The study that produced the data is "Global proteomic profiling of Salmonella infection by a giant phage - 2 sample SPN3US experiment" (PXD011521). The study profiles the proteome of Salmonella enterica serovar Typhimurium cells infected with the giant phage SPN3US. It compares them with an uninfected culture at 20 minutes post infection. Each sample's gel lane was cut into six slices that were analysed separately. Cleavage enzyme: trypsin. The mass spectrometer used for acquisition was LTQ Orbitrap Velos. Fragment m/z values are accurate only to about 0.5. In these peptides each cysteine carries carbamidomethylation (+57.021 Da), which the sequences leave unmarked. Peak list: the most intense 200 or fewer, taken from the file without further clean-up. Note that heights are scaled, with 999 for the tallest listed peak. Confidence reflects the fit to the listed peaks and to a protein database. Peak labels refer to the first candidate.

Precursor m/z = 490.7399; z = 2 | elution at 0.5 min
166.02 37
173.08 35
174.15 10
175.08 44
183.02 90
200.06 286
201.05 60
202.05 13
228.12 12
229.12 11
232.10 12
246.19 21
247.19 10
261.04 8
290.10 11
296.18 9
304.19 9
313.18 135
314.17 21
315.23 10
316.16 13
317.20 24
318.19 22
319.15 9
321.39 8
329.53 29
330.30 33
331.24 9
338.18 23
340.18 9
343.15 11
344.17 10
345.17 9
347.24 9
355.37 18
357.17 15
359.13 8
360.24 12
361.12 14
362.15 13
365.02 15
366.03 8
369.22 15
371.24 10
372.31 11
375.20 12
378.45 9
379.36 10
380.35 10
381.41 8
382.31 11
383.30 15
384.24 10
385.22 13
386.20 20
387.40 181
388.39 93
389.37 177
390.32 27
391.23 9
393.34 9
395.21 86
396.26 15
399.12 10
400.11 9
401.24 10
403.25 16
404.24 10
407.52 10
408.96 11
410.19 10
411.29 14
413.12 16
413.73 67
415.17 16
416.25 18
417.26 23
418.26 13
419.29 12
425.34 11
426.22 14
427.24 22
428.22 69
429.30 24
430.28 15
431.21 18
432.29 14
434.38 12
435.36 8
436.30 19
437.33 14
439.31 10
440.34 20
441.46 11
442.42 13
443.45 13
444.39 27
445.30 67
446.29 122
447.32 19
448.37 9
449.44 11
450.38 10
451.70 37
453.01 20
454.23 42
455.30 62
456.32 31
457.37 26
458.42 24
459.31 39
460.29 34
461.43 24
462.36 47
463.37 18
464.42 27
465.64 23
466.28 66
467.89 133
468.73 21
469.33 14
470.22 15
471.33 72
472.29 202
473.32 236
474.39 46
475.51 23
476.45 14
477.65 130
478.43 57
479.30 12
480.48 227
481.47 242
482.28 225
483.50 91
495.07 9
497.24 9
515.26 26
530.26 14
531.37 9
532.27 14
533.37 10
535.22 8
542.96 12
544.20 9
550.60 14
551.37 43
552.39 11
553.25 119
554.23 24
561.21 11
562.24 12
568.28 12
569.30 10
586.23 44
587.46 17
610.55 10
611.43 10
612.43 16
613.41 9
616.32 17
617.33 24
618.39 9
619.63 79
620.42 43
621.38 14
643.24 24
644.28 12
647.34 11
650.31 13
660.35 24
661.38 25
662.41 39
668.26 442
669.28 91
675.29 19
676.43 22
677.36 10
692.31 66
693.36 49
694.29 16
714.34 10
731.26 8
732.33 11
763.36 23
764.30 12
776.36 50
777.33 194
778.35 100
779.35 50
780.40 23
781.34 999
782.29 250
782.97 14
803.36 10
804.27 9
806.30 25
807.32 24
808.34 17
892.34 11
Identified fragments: 175.08: y(1) +R, 338.18: y(2) +Y, 395.21: y(3) +G, 466.28: y(4) +A, 553.25: y(5) +S, 668.26: y(6) +D, 781.34: y(7) +L, 200.06: b(2) +AQ, 313.18: b(3) +L, 428.22: b(4) +D, 515.26: b(5) +S, 586.23: b(6) +A, 643.24: b(7) +G, 806.30: b(8) +Y, 763.36: y(7)-H2O, 446.29: y(8)-H2O++, 183.02: b(2)-NH3, 396.26: y(3) M+1, 429.30: b(4) M+1, 554.23: y(5) M+1, 644.28: b(7) M+1, 669.28: y(6) M+1, 764.30: y(7)-H2O M+1, 782.29: y(7) M+1
Matches:
1. AQLDSAGYR | confident
Monoisotopic mass: 979.4723 Da
Precursor error: -7.2 ppm
Backbone bonds with an ion: 7 of 8
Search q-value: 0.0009
Precursor neutral mass: 979.465 Da